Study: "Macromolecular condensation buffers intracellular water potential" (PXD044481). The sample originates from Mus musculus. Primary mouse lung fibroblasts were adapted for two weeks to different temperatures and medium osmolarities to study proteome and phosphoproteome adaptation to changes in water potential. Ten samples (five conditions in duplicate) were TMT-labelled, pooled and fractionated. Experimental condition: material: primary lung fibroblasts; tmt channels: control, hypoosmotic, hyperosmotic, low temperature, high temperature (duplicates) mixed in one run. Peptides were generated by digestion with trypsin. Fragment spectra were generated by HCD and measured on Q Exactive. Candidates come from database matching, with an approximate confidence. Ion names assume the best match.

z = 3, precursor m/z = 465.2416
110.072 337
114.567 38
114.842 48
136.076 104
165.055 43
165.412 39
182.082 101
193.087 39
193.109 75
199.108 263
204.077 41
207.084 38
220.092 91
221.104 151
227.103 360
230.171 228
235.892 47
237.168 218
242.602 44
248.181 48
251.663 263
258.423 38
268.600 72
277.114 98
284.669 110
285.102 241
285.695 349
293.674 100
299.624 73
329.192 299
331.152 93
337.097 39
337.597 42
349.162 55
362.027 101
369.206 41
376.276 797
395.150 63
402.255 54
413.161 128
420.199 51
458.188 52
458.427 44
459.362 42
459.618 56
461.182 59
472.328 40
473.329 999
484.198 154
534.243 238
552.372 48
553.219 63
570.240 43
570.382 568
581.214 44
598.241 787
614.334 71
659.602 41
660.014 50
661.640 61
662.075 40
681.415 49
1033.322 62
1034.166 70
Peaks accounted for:
ion	m/z
y_1	376.276
y_2	473.329
y_2 2+	237.168
y_3	570.382
y_3 2+	285.695
b_2	285.102
b_3	413.161
b_3 2+	207.084
b_4	484.198
b_4 2+	242.602
b_5	598.241
b_5 2+	299.624
y_3-H2O	552.372
y_4-H2O	681.415
b_2-CH4SO	221.104
b_3-CH4SO	349.162
b_3-H2O	395.150
b_4-CH4SO	420.199
b_5-CH4SO	534.243
b_5-NH3	581.214
internal PE-CO	199.108
internal PE	227.103
internal M[+15.9949]QAN	461.182
imm(H)	110.072
tag ion	230.171
Best hit: HM[+15.9949]QANPEPPK[+229.1629], near certain
PTMs: oxidation on M2 and a TMT 6/10/11-plex tag on K10
Elemental formula: C57[13C]4H97N16[15N]O18S
Monoisotopic mass: 1392.7023 Da
Share of listed intensity explained: 69%
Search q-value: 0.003
Protein: Ras suppressor protein 1 (Rsu1, Q01730)
Species: Mus musculus
Observed mass: 1392.703 Da
Order taken from the database: H1-M2, P6-E7